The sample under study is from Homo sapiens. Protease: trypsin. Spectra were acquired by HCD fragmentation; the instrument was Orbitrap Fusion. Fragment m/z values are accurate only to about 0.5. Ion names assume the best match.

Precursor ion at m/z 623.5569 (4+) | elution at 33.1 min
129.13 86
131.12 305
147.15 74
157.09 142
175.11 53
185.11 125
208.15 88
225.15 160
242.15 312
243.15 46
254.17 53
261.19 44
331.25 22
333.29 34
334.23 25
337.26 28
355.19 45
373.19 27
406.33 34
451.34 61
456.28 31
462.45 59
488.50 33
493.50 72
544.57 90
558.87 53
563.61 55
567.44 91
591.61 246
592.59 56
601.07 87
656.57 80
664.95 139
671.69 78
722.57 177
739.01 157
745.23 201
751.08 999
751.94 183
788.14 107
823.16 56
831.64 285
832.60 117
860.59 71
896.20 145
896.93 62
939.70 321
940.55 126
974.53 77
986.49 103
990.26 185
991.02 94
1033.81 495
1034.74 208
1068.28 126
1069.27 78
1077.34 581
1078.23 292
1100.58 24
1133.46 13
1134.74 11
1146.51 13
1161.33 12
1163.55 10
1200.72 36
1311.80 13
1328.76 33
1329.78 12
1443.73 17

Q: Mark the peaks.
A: 147.15 is y1 +K | 333.29 is y3 +GE | 462.45 is y4 +E | 860.59 is y7 +KNR | 974.53 is y8 +N | 544.57 is y9^2 +L | 1200.72 is y10 +L | 601.07 is y10^2 | 1328.76 is y11 +Q | 664.95 is y11^2 | 1443.73 is y12 +D | 722.57 is y12^2 | 788.14 is y13^2 +M | 831.64 is y14^2 +S | 896.20 is y15^2 +E | 939.70 is y16^2 +S | 990.26 is y17^2 +T | 1033.81 is y18^2 +S | 1077.34 is y19^2 +S | 751.08 is y20^3 +P | 242.15 is b2 +LQ | 1163.55 is b11 | 129.13 is y1-18 | 1068.28 is y19-18^2 | 225.15 is b2-17 | 1329.78 is y11 isotope

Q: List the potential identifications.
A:
  LQPSSTSESMDQLLNKNREGEK: almost certain, 99%

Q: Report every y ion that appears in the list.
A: y1, y3, y4, y7, y8, y9, y10, y11, y12, y13, y14, y15, y16, y17, y18, y19 and y20.

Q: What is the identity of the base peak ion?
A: The ion observed at m/z 751.08 is y20^3. It represents the last 20 residues (PSSTSESMDQLLNKNREGEK), charge 3+.